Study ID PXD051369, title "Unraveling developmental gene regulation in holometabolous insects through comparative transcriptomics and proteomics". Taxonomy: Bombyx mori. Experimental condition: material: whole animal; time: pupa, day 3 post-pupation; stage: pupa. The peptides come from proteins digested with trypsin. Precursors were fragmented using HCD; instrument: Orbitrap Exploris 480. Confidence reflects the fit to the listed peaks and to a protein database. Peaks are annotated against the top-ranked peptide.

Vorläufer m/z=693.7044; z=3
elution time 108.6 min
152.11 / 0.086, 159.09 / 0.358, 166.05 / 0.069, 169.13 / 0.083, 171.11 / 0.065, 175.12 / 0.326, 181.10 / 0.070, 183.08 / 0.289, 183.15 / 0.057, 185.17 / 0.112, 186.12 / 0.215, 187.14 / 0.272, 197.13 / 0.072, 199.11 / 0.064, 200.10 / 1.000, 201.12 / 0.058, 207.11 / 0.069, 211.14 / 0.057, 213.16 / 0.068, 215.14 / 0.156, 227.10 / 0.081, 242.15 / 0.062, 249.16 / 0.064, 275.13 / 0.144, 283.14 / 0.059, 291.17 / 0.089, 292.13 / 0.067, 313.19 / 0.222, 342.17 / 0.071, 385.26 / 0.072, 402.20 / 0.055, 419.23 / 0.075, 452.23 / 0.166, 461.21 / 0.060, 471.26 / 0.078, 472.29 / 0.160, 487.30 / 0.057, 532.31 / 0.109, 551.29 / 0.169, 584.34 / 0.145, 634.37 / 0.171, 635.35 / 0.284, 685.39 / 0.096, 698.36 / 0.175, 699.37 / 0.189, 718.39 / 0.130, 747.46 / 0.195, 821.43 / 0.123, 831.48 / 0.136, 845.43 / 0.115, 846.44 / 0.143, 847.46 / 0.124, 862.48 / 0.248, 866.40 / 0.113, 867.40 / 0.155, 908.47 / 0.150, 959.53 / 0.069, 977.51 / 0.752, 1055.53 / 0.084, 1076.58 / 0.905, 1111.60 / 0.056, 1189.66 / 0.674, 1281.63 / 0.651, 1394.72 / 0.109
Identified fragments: imm. W (159.09); y(1) (175.12); a(2) (187.14); b(2)-H2O (197.13); b(2) (215.14); y(3) (385.26); internal PEFS (461.21); y(4) (472.29); y(5) (635.35); b(7) (685.39); y(6) (821.43); y(7) (908.47); y(8) (1055.53); y(10) (1281.63); y(11) (1394.72)
Possible peptides:
- LTN[+0.9840]GLGKIPEFSWYSPLR 60%
Neutral mass: 2078.091 Da